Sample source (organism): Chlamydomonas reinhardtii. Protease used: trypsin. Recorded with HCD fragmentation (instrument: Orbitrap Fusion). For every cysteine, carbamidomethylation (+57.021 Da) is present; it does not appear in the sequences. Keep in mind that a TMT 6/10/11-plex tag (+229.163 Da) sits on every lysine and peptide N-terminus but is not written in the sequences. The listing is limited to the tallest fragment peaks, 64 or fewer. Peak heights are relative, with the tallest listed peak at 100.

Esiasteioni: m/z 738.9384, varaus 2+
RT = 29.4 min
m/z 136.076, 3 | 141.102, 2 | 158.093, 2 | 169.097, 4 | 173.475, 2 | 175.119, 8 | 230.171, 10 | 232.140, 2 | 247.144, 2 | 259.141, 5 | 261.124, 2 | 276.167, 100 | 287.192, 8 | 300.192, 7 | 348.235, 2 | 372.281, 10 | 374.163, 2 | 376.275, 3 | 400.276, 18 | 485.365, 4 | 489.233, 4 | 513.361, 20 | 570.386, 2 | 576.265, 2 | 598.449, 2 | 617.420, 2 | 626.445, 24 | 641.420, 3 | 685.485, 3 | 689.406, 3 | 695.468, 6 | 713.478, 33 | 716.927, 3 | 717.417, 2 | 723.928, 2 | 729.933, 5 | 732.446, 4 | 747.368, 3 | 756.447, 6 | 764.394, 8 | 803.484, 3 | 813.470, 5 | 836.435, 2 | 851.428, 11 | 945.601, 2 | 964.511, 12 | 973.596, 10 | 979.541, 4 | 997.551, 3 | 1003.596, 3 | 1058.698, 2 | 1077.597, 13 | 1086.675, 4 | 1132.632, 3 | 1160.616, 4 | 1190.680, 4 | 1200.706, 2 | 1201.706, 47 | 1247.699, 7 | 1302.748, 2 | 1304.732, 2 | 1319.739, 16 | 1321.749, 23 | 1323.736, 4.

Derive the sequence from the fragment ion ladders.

Precursor neutral mass is 1475.862 Da (m/z 738.9384, charge state 2+).

y series (read from the C-terminus; start 19.018, water plus a proton):
y1 175.119: +156.101 = R
y2 276.167: +101.048 = T
y? 764.394: +488.227 = an open gap
y? 851.428: +87.034 = S
y? 964.511: +113.083 = L/I
y? 1077.597: +113.086 = L/I
y? 1190.680: +113.083 = L/I
Step from the final y ion to the whole peptide (MH+): 286.19 = G with the terminal +229.16

b ladder, starting at 1.007 for a proton, read from the N-terminus:
b1 287.192: +286.185 = G with the terminal +229.16
b2 400.276: +113.084 = L/I
b3 513.361: +113.085 = L/I
b4 626.445: +113.084 = L/I
b5 713.478: +87.033 = S
b7 973.596: +260.118 = a gap (could be L/I + M(+15.99), or P + Y, in either order)
b8 1086.675: +113.079 = L/I
b9 1201.706: +115.031 = D
b10 1302.748: +101.042 = T
Step from the final b ion to the whole peptide (MH+ - H2O): 156.11 = R

These singly charged ions give only part of the sequence: GLLLS[gap 260.118]LDTR. I and L are not distinguished.

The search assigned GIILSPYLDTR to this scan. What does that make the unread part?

Gap 260.118 -> PY (260.116)
The whole peptide comes to 1475.855 Da, against 1475.862 measured.

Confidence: 0.99
Assignments: 276.17 y2 | 1201.71 b9 | 713.48 b5 | 626.45 b4 | 513.36 b3 | 400.28 b2 | 1077.60 y9 | 964.51 y8 | 851.43 y7 | 230.17 cleaved tag | 372.28 a2 | 973.60 b7 | 764.39 y6 | 287.19 b1 | 175.12 y1 | 695.47 b5-H2O | 729.93 p-H2O^2 | 259.14 y2-NH3 | 489.23 PYLD internal | 1086.68 b8 | 1190.68 y10 | 485.37 a3 | 136.08 Imm-Y | 747.37 y6-NH3 | 685.49 a5 | 158.09 y1-NH3 | 598.45 a4 | 945.60 a7 | 1302.75 b10 | 261.12 PY internal